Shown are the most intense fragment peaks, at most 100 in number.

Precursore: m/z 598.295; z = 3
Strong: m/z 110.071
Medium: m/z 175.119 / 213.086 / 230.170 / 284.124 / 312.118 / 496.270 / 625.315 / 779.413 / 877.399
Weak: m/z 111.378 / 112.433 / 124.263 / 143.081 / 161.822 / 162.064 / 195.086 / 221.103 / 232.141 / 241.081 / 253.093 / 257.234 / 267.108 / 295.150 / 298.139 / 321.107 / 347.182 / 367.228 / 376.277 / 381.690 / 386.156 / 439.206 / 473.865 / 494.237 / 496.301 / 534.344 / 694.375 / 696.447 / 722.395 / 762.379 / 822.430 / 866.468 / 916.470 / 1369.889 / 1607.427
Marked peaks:
| m/z | ion |
|---|---|
| 175.12 | y1 |
| 496.30 | y4 |
| 722.40 | y6 |
| 779.41 | y7 |
| 916.47 | y8 |
| 367.23 | b1 |
| 496.27 | b2 |
| 625.32 | b3 |
| 762.38 | b4 |
| 381.69 | b4++ |
| 877.40 | b5 |
| 439.21 | b5++ |
| 295.15 | y2-NH3 |
| 195.09 | internal HG |
| 253.09 | internal HD |
| 267.11 | internal EH |
| 284.12 | internal GPE |
| 298.14 | internal PEA |
| 110.07 | imm H |
| 230.17 | tag ion |
Assignment: (tmt)-HEEHDHGPEALHR
Posterior probability: 99%
Lower-ranked matches: none
Modifications: a TMT 6/10/11-plex tag on the N-terminus
Elemental formula: C73[13C]4H114N25[15N]O24
Calculated mass: 1791.8604 Da
Explained intensity: 68%
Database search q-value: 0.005
Source protein: Zinc transporter ZIP10 (SLC39A10, Q9ULF5)

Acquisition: Derived from Homo sapiens. Protein cleavage by trypsin. The data come from Q Exactive.